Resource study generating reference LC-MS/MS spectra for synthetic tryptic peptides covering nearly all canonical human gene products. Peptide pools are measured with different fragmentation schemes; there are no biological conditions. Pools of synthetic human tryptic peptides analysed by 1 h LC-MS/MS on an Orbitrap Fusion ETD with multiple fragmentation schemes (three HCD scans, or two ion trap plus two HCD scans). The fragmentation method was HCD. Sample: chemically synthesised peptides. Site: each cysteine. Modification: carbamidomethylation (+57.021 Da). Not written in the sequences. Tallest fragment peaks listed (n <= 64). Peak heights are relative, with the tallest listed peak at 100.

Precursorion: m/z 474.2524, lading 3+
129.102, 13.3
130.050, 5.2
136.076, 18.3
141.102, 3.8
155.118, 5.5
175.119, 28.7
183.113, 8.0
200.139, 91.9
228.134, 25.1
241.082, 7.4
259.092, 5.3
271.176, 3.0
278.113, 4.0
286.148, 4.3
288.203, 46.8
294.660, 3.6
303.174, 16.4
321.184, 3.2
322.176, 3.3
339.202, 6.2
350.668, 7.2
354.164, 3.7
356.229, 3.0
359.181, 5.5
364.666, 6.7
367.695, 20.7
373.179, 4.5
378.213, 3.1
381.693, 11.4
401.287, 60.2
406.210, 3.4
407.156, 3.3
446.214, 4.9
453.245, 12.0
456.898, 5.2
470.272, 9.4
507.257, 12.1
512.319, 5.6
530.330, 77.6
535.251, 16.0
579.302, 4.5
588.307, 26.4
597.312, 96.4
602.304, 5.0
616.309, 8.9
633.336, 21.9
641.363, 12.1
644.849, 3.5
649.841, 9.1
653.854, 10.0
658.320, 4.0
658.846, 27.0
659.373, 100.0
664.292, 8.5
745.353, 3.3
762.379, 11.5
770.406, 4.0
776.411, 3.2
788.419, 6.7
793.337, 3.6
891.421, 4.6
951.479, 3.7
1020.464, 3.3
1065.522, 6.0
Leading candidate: NIKNYEEEILR
Confidence in the match: 99%
Formula: C62H101N17O21
Calculated monoisotopic mass: 1419.7358 Da
Explained intensity: 80%
Backbone bonds with an ion: 10 of 10
Observed mass: 1419.735 Da
Assignments: 136.08 immonium Y; 175.12 y1; 200.14 a2; 228.13 b2; 241.08 int EE-18; 259.09 int EE; 271.18 y2-17; 278.11 int NY; 288.20 y2; 321.18 y5-18^2; 339.20 b3-17; 356.23 b3; 373.18 b6-17^2; 381.69 b6^2; 401.29 y3; 406.21 int KNY; 407.16 int NYE; 446.21 b7^2; 453.25 b4-17; 470.27 b4; 512.32 y4-18; 530.33 y4; 535.25 int KNYE; 588.31 y9-18^2; 597.31 y9^2; 616.31 b5-17; 633.34 b5; 641.36 y5-18; 644.85 y10-18^2; 653.85 y10^2; 659.37 y5; 745.35 b6-17; 762.38 b6; 770.41 y6-18; 788.42 y6; 891.42 b7; 951.48 y7; 1020.46 b8; 1065.52 y8